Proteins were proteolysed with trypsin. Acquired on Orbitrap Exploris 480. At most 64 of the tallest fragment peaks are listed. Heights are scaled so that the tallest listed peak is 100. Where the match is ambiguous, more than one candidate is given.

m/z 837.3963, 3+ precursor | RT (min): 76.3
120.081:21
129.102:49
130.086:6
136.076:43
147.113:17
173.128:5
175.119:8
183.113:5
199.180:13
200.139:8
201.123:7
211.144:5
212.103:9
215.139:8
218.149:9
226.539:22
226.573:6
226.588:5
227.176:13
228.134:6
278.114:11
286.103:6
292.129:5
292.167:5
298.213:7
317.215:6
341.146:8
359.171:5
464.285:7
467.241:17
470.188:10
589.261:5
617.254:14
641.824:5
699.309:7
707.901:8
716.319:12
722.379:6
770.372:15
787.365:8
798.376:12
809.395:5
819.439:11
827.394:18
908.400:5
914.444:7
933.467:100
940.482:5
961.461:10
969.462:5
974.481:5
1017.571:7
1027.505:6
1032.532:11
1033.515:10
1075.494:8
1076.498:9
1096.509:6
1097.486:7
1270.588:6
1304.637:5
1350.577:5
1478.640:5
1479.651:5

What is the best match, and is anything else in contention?
YKMFEVYNMGSQVPNEEFVAK (almost certain, 99%)

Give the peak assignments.
933.467 → y8
129.102 → y1-H2O
136.076 → Y immonium
120.081 → F immonium
467.241 → y8++
147.113 → y1
617.254 → PNEEF internal
798.376 → b6
716.319 → PNEEFV internal
278.114 → YN internal
1032.532 → y9
961.461 → b7
470.188 → PNEE internal
212.103 → b3++
1076.498 → b8 M+1
218.149 → y2
1075.494 → b8
200.139 → y2-H2O
341.146 → PNE internal
699.309 → b5
1097.486 → b18++
464.285 → y4
201.123 → y2-NH3
722.379 → y6
317.215 → y3
130.086 → y1-NH3
228.134 → QV internal
292.167 → b2
1350.577 → b11
1479.651 → b12 M+1
1478.640 → b12
1304.637 → y12

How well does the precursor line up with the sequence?
The error is +0.5 ppm relative to the theoretical m/z of 837.3959.

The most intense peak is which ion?
The ion at m/z 933.467 is y8, corresponding to the last 8 residues (PNEEFVAK), charge 1+.